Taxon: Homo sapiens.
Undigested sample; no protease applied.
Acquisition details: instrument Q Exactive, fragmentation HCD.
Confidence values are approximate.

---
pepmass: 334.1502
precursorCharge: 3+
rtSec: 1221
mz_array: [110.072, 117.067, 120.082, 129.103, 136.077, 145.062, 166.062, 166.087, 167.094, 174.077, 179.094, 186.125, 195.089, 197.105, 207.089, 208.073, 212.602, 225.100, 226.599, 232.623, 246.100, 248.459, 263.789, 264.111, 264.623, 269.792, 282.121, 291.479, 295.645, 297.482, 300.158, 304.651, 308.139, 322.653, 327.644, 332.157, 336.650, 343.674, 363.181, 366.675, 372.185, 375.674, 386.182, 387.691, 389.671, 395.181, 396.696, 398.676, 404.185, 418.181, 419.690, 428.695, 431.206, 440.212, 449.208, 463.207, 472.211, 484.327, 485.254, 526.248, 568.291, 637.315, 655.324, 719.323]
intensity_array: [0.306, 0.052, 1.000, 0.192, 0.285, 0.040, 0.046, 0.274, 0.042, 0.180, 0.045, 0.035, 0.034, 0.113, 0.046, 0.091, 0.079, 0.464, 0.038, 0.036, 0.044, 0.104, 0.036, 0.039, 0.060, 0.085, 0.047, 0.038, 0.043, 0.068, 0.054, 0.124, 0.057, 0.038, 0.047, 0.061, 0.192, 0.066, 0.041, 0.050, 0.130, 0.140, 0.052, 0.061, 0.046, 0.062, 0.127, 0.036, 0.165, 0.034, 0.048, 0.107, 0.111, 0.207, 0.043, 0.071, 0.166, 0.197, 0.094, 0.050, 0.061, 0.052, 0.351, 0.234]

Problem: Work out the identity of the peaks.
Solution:
- 166.087: y1
- 485.254: y3
- 719.323: y5
- 428.695: y6++
- 472.211: y7++
- 145.062: b2
- 282.121: b3
- 336.650: b6++
- 418.181: b7++
- 568.291: y4-CH4SO
- 308.139: y4-NH3++
- 655.324: y5-CH4SO
- 396.696: y6-CH4SO++
- 419.690: y6-H2O++
- 440.212: y7-CH4SO++
- 463.207: y7-H2O++
- 264.111: b3-H2O
- 327.644: b6-H2O++
- 117.067: a2
- 197.105: int(SH-CO)
- 207.089: int(SH-H2O)
- 225.100: int(SH)
- 110.072: H immonium
- 120.082: F immonium
- 136.077: Y immonium

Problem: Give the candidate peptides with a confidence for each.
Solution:
1. GSHSM(ox)RYF	very high, 99%